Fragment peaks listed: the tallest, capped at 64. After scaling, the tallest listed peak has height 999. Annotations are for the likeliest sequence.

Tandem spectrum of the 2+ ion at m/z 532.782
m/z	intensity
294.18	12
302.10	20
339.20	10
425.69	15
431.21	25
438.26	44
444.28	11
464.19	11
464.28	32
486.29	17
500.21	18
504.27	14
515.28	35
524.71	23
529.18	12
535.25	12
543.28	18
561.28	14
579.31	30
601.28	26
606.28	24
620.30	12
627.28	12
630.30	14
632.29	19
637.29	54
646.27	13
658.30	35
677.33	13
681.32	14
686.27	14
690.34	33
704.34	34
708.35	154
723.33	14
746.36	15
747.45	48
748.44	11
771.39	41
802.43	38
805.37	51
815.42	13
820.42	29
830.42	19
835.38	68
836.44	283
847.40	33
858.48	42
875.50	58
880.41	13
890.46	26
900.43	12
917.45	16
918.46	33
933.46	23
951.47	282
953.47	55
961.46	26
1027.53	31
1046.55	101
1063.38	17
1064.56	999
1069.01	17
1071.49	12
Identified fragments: 294.18 y2 | 339.20 b3-H2O | 464.28 y4 | 579.31 y5 | 601.28 b5 | 658.30 b6 | 690.34 y6-H2O | 708.35 y6 | 771.39 b7 | 836.44 y7 | 900.43 b8-H2O | 918.46 b8 | 933.46 y8-H2O | 951.47 y8 | 1064.56 p
Assignment: LDKEDGIFK (99%)
Molecular formula: C48H77N11O16; Calculated mass: 1063.5550 Da; Explained intensity: 61%; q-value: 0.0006; Source protein: AMP-activated protein kinase glycogen-binding domain-containing protein (PDIGIT_LOCUS15635, A0A9W4USU9); Taxon: Periconia digitata; Precursor neutral mass: 1063.549 Da

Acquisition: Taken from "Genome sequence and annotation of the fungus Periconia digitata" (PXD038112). Material from Periconia digitata was analysed. The sample: strain: Y3 (CNCM I-4278); material: mycelium. enzyme=trypsin. These spectra were measured on timsTOF Pro.